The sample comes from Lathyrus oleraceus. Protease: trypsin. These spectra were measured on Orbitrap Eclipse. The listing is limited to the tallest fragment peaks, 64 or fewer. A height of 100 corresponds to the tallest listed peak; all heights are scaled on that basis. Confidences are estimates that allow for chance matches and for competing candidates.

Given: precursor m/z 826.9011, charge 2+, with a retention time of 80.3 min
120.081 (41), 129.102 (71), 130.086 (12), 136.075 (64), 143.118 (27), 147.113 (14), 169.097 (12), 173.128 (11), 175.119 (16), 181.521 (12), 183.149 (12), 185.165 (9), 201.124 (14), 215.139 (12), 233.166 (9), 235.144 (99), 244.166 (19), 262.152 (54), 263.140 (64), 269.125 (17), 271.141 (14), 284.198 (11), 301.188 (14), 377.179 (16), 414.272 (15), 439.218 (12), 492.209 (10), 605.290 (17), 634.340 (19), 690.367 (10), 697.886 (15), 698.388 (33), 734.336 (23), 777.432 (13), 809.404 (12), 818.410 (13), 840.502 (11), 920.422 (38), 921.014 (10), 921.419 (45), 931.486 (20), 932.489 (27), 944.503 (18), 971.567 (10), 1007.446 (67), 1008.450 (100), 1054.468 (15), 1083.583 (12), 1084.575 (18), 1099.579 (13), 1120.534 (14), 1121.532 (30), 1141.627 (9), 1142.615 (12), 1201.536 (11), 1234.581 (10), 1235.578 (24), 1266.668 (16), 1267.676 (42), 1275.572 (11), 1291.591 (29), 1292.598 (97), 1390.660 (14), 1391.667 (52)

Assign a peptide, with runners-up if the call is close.
VYVGNLSWELDDSR (confidence 99%)

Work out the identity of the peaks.
136.075 imm. Y | 175.119 y1 | 235.144 a2 | 262.152 y2 | 263.140 b2 | 271.141 internal VGN | 377.179 y3 | 492.209 y4 | 605.290 y5 | 734.336 y6 | 920.422 y7 | 921.419 y7 M+1 | 1007.446 y8 | 1120.534 y9 | 1234.581 y10 | 1291.591 y11 | 1390.660 y12 | 1391.667 b12